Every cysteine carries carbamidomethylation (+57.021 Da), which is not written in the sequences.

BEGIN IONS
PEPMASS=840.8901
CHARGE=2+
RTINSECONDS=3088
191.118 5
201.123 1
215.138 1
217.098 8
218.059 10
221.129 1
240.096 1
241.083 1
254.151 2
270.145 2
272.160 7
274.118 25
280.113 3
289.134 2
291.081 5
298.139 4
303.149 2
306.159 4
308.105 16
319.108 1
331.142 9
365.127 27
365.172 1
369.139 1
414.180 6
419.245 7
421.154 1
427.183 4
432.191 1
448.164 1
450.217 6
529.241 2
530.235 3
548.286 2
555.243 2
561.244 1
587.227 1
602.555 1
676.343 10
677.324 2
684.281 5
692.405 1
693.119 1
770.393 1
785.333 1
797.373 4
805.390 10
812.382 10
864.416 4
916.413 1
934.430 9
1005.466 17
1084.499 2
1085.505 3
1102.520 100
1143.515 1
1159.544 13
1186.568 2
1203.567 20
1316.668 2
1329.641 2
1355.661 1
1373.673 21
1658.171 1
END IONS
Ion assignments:
306.159	y2
419.245	y3
548.286	y4
676.343	y5
805.390	y6
934.430	y7
1005.466	y8
1102.520	y9
1203.567	y10
1373.673	y12
308.105	b2
365.127	b3
289.134	y2-NH3
916.413	y7-H2O
1084.499	y9-H2O
1355.661	y12-H2O
561.244	b5-H2O
280.113	a2
215.138	LT internal
218.059	CG internal
254.151	GLT-H2O internal
270.145	TPA internal
272.160	GLT internal
298.139	PAE internal
331.142	CGL internal
427.183	PAEE internal
432.191	CGLT internal
555.243	PAEEQ internal
684.281	PAEEQE internal
Matches:
1) FCGLTPAEEQEIMR (99%)
Elemental formula: C71H113N19O24S2; Mass error: +0.5 ppm; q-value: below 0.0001; Organism: Leishmania mexicana; Neutral mass: 1679.766 Da

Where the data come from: Source species: Leishmania mexicana MHOM/GT/2001/U1103. Experimental condition: strain: MHOM/GT/2001/U1103 Cas9 T7; material: flagellar skeletons (axonemes) of promastigotes; genotype: parental (Cas9 T7); extract: detergent- and salt-insoluble flagellar skeleton fraction. The peptides come from proteins digested with trypsin. Acquisition: HCD on Q Exactive.